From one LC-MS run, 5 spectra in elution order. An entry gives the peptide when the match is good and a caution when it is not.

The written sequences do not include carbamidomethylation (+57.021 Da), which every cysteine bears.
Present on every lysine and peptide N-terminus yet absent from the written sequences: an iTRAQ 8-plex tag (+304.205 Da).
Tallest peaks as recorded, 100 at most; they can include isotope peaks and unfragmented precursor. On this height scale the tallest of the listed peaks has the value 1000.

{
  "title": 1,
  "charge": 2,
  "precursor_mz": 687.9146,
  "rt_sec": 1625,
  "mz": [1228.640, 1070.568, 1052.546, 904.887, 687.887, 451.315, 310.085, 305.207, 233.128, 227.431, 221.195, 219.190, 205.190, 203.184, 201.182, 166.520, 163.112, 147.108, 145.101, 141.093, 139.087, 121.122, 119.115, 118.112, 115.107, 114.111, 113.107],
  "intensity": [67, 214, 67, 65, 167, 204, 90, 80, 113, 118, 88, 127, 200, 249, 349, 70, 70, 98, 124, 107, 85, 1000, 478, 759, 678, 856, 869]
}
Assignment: no peptide assigned

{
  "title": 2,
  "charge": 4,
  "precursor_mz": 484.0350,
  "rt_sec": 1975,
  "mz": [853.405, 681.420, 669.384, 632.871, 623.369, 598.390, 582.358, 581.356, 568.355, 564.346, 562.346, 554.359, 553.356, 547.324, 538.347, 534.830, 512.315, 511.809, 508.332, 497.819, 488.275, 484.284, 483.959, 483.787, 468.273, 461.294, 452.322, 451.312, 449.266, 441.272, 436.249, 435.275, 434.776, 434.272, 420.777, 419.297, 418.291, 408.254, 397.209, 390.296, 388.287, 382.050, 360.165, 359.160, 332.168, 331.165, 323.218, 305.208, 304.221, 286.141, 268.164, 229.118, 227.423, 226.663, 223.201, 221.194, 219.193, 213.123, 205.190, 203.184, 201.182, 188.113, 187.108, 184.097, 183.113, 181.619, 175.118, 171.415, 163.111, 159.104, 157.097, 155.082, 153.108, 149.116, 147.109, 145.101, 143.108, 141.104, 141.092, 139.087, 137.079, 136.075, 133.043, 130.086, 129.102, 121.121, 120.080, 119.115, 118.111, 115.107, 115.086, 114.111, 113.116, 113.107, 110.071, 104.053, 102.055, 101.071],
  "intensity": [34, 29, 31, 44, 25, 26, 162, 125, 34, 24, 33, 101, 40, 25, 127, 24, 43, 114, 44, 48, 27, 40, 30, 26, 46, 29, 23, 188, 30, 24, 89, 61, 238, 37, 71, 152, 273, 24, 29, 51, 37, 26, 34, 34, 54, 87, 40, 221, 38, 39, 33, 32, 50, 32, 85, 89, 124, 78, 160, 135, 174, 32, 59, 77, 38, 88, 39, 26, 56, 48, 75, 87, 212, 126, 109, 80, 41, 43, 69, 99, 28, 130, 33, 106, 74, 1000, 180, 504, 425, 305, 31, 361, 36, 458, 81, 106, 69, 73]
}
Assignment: MKPGLEMSK [85%]
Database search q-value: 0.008
Assignments:
| m/z | ion |
|---|---|
| 121.12 | reporter ion |
| 119.12 | reporter ion |
| 113.11 | reporter ion |
| 118.11 | reporter ion |
| 114.11 | reporter ion |
| 115.11 | reporter ion |
| 434.78 | b2^2 |
| 305.21 | whole tag |
| 451.31 | y1 |
| 538.35 | y2 |
| 511.81 | b4^2 |
| 104.05 | immonium M |
| 436.25 | b1 |
| 102.06 | immonium E |
| 435.28 | b2^2 M+1 |
| 632.87 | b6^2 |
| 512.32 | b4^2 M+1 |
| 113.12 | reporter ion |
| 568.36 | b5^2 |
| 669.38 | y3 |
| 408.25 | a1 |

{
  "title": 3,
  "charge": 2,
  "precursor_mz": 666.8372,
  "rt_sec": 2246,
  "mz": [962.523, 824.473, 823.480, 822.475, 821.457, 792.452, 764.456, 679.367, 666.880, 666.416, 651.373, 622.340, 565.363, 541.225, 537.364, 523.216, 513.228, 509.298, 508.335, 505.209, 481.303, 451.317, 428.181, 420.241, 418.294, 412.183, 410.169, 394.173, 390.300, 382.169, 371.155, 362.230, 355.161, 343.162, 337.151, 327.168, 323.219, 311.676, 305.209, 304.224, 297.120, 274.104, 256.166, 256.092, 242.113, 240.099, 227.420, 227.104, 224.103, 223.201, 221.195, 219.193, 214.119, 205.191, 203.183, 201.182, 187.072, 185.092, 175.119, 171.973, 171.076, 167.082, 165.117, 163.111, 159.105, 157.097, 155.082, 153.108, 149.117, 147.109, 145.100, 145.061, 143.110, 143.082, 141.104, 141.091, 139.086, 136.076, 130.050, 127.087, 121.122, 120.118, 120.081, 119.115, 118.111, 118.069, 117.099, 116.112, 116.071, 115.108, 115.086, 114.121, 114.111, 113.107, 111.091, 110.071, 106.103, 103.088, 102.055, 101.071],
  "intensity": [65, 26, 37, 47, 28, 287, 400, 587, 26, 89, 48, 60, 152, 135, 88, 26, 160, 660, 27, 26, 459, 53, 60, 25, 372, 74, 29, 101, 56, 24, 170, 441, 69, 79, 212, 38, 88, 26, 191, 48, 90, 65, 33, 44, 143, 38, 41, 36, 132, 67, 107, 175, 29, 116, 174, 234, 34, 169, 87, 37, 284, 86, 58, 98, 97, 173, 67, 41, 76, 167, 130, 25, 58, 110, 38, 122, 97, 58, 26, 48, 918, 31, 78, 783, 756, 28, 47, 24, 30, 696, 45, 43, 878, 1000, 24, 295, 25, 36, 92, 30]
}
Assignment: unknown

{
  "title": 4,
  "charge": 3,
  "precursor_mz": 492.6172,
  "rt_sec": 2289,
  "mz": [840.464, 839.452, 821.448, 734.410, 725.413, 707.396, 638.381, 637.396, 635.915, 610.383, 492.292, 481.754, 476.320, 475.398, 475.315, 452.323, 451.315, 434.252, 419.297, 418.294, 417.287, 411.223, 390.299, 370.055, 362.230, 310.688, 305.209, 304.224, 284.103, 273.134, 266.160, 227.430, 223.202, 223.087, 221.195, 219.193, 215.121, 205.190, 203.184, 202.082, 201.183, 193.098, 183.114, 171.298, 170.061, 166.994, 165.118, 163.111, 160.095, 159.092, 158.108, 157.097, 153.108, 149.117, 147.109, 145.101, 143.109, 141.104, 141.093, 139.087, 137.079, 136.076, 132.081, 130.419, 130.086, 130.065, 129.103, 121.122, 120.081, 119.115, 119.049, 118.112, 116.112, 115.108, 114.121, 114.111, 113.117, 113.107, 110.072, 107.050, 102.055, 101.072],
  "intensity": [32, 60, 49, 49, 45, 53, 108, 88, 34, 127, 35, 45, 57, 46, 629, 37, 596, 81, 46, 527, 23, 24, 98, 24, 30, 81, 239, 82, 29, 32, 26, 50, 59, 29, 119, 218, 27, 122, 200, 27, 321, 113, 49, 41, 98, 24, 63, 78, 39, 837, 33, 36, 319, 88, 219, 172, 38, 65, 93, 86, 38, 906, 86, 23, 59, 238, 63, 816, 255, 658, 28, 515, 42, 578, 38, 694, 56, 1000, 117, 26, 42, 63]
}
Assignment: LGYSNWK [90%]
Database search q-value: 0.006
Assignments:
| m/z | ion |
|---|---|
| 113.11 | reporter ion |
| 136.08 | immonium Y |
| 159.09 | immonium W |
| 121.12 | reporter ion |
| 114.11 | reporter ion |
| 119.12 | reporter ion |
| 475.32 | b2 |
| 451.32 | y1 |
| 115.11 | reporter ion |
| 418.29 | b1 |
| 118.11 | reporter ion |
| 305.21 | whole tag |
| 610.38 | a3 |
| 638.38 | b3 |
| 390.30 | a1 |
| 637.40 | y2 |
| 310.69 | y2-17^2 |
| 839.45 | b5 |
| 476.32 | b2 M+1 |
| 113.12 | reporter ion |
| 707.40 | b4-18 |
| 821.45 | b5-18 |
| 734.41 | y3-17 |
| 419.30 | b1 M+1 |
| 725.41 | b4 |
| 116.11 | reporter ion |
| 160.10 | immonium W M+1 |
| 137.08 | immonium Y M+1 |
| 114.12 | reporter ion |
| 452.32 | y1 M+1 |
| 202.08 | int(SN) |
| 411.22 | y4-17^2 |

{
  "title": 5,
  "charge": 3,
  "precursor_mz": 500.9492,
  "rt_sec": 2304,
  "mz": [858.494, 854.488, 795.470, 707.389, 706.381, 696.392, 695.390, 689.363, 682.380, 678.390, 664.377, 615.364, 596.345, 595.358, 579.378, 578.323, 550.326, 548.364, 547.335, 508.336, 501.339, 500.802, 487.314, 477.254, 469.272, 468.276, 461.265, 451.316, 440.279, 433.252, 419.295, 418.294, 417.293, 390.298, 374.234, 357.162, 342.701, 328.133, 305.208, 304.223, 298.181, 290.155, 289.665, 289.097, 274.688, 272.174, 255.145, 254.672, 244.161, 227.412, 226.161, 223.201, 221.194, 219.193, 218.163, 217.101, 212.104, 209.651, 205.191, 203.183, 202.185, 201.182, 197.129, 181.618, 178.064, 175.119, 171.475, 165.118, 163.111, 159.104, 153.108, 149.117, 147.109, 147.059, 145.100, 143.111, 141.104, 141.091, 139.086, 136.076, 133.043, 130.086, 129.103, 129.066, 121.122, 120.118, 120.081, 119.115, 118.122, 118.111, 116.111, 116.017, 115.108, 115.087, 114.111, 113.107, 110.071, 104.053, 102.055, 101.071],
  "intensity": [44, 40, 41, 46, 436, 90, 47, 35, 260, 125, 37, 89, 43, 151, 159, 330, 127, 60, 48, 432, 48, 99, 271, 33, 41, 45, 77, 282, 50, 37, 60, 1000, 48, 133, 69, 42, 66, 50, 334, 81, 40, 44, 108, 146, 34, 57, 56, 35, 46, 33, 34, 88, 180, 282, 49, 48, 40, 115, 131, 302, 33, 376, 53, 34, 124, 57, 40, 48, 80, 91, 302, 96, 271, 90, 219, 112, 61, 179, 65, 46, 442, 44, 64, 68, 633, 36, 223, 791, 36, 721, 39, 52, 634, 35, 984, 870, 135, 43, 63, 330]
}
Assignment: unidentified

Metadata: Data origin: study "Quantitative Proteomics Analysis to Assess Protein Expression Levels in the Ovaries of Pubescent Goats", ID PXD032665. Source organism: Capra hircus. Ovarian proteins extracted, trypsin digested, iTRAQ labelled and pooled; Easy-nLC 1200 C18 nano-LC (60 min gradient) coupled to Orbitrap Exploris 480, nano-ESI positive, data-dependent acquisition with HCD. Experimental condition: strain: Anhui white goat; material: ovary; itraq mix: prepubertal and pubertal ovaries. Proteins were subjected to digestion with trypsin.